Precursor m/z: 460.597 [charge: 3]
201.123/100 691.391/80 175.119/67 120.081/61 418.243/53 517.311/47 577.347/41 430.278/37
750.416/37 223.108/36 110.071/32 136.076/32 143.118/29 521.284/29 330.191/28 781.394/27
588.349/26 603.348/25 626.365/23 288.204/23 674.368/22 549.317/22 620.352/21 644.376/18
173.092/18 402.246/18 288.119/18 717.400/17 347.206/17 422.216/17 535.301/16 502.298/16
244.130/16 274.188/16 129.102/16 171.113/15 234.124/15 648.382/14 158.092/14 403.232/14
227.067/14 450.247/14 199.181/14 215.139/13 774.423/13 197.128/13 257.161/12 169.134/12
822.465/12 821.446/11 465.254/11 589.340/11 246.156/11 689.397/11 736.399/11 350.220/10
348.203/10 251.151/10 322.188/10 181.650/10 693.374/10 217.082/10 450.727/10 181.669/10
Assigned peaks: 175.119 y1 +R; 246.156 y2 +A; 347.206 y3 +T; 418.243 y4 +A; 517.311 y5 +V; 588.349 y6 +A; 689.397 y7 +T; 322.188 b3 +ALH; 450.247 b5 +GA; 521.284 b6 +A; 620.352 b7 +V; 691.391 b8 +A; 158.092 y1-NH3; 774.423 b9-H2O; 244.130 internal ATA; 110.071 imm H
Match: ALHGAAVATAVATAR, very strong, 99%
Formula: C59H102N20O18 | Calculated monoisotopic mass: 1378.7681 Da | Matched intensity: 32% | Backbone bonds with an ion: 11 of 14 | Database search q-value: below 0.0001 | Protein: Probable cytosol aminopeptidase (pepA, P9WHT3) | Taxon: Mycobacterium tuberculosis | Observed mass: 1378.769 Da

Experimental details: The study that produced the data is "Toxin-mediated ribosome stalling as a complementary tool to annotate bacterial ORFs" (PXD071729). Taxon: Mycobacterium tuberculosis H37Rv. The protease used was trypsin. Mass spectrometer used: Orbitrap Eclipse.